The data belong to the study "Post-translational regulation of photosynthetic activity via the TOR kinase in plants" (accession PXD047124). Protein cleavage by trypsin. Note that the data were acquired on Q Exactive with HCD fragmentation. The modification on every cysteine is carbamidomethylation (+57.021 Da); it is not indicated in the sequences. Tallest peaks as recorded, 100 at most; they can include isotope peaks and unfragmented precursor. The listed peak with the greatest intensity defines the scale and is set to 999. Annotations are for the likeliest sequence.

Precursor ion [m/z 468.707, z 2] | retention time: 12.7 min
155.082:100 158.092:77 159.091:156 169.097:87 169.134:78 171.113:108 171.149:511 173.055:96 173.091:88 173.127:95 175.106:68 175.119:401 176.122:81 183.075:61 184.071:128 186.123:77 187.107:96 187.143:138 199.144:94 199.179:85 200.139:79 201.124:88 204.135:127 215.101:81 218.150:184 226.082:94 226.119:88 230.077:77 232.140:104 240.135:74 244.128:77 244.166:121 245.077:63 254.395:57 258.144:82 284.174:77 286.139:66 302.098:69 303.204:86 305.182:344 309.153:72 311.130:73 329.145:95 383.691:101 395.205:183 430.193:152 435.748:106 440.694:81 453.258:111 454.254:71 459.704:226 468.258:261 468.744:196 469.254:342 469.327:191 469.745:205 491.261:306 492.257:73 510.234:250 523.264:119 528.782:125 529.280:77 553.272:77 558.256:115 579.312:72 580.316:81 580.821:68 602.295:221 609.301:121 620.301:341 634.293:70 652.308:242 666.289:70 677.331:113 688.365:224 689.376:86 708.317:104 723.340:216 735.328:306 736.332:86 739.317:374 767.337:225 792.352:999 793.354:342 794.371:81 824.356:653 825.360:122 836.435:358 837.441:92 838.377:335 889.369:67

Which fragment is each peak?
218.150 = y2, 305.182 = y3, 491.261 = y4, 620.301 = y5, 735.328 = y6, 792.352 = y7, 200.139 = y2-H2O, 201.124 = y2-NH3, 602.295 = y5-H2O, 184.071 = b3-H2O, 459.704 = p-H2O^2, 302.098 = int(GDE), 159.091 = W immonium, 736.332 = y6 13C, 793.354 = y7 13C

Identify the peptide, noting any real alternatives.
#1 GSGDEWSAK, probability 0.99

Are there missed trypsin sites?
Zero missed sites.

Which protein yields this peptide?
60S acidic ribosomal protein P3-like (LOC104223978, A0A1U7W5D9, Nicotiana sylvestris), residues 10 to 18 (not unique: other genes encoding it, 2).